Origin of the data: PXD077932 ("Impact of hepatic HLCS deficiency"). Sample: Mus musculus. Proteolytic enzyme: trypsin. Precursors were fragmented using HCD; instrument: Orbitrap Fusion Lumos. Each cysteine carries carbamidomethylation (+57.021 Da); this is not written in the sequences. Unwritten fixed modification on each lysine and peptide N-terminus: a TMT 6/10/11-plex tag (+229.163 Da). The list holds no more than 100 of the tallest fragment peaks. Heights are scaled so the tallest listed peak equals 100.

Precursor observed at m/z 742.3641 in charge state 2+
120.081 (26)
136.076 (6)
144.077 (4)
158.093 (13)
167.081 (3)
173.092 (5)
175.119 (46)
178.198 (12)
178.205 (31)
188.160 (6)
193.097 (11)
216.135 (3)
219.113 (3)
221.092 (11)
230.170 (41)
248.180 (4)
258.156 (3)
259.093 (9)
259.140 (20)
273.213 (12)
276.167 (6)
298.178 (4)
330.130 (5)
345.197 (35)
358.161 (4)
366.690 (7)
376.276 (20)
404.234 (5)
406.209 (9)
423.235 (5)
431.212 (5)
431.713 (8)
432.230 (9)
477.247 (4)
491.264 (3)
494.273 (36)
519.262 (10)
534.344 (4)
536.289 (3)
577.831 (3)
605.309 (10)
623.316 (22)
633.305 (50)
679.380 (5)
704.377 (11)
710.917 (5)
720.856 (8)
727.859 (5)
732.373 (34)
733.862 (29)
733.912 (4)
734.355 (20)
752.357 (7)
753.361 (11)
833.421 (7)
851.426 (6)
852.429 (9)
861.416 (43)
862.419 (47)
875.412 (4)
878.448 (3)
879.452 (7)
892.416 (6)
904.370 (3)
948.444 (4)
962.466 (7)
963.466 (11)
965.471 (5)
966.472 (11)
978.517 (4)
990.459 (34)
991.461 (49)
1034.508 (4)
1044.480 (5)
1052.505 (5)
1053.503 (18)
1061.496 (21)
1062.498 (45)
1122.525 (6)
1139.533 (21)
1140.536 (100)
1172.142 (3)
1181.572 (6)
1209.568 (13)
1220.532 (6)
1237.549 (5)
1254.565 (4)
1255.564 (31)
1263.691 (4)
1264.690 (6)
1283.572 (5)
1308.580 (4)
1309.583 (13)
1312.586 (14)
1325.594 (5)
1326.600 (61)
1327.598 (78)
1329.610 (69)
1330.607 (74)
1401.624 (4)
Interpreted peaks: 633.31 = b4, 862.42 = b6 isotope, 175.12 = y1, 861.42 = b6, 230.17 = intact tag, 494.27 = y4, 345.20 = b1, 732.37 = b5, 990.46 = b7, 120.08 = immonium F, 623.32 = y5, 1061.50 = b8, 1139.53 = y10, 259.14 = y2-NH3, 158.09 = y1-NH3, 704.38 = a5, 519.26 = b3, 605.31 = y5-H2O, 406.21 = y3-NH3, 432.23 = b2, 752.36 = y6, 962.47 = a7, 833.42 = y7-H2O, 851.43 = y7, 276.17 = y2, 404.23 = a2, 965.47 = y8, 1052.51 = y9, 330.13 = int. EEA, 423.24 = y3, 477.25 = y4-NH3, 948.44 = y8-NH3, 358.16 = int. VEE, 491.26 = a3, 258.16 = y2-H2O
Assignment: DSSNVEEAFTR - 0.99
Modified residues: only the fixed ones
Molecular formula: C59[13C]4H99N16[15N]O24
Monoisotopic mass: 1482.7153 Da
Precursor error: -1.1 ppm
Matched intensity: 39%
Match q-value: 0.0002
Order not shown by the fragments: none